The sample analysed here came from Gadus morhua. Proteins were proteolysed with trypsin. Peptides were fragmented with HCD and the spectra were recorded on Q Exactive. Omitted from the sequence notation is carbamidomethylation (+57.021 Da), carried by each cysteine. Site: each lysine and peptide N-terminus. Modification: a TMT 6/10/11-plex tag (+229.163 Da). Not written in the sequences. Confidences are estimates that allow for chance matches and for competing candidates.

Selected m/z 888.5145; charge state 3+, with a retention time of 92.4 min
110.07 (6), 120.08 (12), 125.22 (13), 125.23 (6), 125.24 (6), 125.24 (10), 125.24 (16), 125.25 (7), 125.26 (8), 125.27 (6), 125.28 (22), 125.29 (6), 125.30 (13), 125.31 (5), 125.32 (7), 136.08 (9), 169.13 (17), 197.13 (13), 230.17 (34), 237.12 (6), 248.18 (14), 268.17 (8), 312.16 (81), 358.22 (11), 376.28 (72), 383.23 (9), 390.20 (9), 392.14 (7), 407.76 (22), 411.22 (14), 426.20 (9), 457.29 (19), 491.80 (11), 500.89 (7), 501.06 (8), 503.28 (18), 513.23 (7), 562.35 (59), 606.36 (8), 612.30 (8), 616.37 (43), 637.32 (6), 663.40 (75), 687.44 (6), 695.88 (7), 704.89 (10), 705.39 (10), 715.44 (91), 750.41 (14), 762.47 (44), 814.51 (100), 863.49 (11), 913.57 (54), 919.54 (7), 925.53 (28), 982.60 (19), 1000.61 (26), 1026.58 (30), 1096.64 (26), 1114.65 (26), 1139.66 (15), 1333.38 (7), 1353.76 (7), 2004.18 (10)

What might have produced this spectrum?
CIIVVVSNPVDVLTYVTWK
How sure: very high
Not ruled out: none

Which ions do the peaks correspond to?
* 376.28 = y1
* 562.35 = y2
* 663.40 = y3
* 762.47 = y4
* 925.53 = y5
* 1026.58 = y6
* 1139.66 = y7
* 1353.76 = y9
* 390.20 = b1
* 503.28 = b2
* 616.37 = b3
* 715.44 = b4
* 814.51 = b5
* 913.57 = b6
* 1000.61 = b7
* 1114.65 = b8
* 982.60 = b7-H2O
* 1096.64 = b8-H2O
* 687.44 = a4
* 169.13 = int PV-CO
* 197.13 = int PV
* 312.16 = int PVD
* 411.22 = int PVDV
* 426.20 = int NPVD
* 136.08 = imm. Y
* 230.17 = whole tag